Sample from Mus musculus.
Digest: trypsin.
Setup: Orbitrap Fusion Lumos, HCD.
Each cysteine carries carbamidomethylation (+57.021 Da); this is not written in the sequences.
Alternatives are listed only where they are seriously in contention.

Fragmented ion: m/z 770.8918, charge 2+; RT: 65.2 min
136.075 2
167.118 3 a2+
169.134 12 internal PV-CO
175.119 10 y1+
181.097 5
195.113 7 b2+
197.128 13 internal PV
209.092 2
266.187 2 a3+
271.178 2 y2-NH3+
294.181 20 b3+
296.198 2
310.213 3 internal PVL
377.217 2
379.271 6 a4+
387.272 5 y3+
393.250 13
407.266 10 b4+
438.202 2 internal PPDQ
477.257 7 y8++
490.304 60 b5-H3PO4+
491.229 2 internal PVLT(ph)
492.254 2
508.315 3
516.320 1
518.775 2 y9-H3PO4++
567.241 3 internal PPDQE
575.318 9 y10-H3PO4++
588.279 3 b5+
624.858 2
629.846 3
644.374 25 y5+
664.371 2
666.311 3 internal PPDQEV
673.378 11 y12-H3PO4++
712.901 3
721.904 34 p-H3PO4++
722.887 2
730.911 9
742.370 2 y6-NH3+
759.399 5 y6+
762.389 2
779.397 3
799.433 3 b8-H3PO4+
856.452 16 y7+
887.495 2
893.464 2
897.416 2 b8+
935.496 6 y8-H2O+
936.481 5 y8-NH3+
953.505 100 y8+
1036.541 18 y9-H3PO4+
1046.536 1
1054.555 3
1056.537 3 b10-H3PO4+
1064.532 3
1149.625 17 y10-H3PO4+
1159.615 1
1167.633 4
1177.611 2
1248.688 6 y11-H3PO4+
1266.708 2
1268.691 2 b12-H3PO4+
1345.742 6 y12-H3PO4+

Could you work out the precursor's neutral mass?
1539.769 Da, the result of (m/z minus 1.00728) times 2.

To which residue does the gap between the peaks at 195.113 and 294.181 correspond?
Taking the difference yields 99.068, in agreement with valine (V), residue mass 99.068.

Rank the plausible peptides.
1. PPVLT(ph)PPDQEVIR 99%

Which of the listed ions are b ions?
b2, b3, b4, b5 and b8.

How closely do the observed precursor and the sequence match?
The calculated m/z equals 770.8922; accordingly, the error equals -0.5 ppm.

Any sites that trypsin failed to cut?
Count: 0.